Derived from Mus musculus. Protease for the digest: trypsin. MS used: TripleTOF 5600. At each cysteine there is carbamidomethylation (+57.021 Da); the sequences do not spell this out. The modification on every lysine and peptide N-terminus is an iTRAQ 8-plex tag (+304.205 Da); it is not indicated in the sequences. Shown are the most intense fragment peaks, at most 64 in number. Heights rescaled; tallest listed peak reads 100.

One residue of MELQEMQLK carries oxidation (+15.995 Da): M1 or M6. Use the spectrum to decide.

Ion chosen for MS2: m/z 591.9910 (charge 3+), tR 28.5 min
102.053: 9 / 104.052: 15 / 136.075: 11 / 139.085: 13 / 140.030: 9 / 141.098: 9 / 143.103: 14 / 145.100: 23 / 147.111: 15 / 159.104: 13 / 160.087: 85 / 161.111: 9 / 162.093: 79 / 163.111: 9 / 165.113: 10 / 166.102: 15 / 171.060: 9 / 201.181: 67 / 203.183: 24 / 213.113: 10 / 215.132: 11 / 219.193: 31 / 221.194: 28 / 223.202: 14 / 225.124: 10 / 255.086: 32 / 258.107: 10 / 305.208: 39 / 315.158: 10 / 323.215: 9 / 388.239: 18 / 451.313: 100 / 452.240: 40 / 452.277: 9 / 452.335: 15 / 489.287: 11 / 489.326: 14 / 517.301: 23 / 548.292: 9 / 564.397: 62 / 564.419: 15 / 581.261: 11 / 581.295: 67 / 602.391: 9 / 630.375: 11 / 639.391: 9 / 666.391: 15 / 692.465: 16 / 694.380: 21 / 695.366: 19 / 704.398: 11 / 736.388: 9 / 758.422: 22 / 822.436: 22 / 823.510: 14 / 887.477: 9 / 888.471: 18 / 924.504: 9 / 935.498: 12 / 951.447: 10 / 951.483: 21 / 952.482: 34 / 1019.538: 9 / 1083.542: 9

Placement on M1 fits b2 at 581.295, b4 at 822.436 and b5 at 951.483; placement on M6 does not. The modification lies on M1, hence M[Oxidation]ELQEMQLK.

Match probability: 0.99
Ion assignments: y1 at 451.313, y2 at 564.397, y3 at 692.465, y4 at 823.510, b2 at 581.295, b3 at 694.380, b4 at 822.436, b5 at 951.483, b5-CH4SO at 887.477, a3 at 666.391, immonium M at 104.052